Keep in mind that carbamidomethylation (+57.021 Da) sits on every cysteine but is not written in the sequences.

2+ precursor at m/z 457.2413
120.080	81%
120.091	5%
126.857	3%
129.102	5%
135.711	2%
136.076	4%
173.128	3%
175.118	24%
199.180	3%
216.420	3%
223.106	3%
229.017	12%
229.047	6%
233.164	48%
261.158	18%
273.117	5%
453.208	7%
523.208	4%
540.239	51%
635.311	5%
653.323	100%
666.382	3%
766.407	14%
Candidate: FLISYDR (0.99)
Calculated mass: 912.4705 Da
Error: -2.7 ppm
Protein match: Phosphatidylinositol 5-phosphate 4-kinase type-2 gamma (PIP4K2C, Q8TBX8)
Residues: 141-147
Residues whose order the peaks leave open: Y5-D6
Interpreted peaks: 175.118 y1 | 453.208 y3 | 540.239 y4 | 653.323 y5 | 766.407 y6 | 261.158 b2 | 273.117 y2-NH3 | 523.208 y4-NH3 | 635.311 y5-H2O | 233.164 a2 | 120.080 imm. F | 136.076 imm. Y

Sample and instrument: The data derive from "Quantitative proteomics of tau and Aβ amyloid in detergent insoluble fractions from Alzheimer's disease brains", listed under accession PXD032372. The sample was prepared from Homo sapiens. Digestion of the proteins employed trypsin. MS/MS on Orbitrap Eclipse, fragmentation by HCD.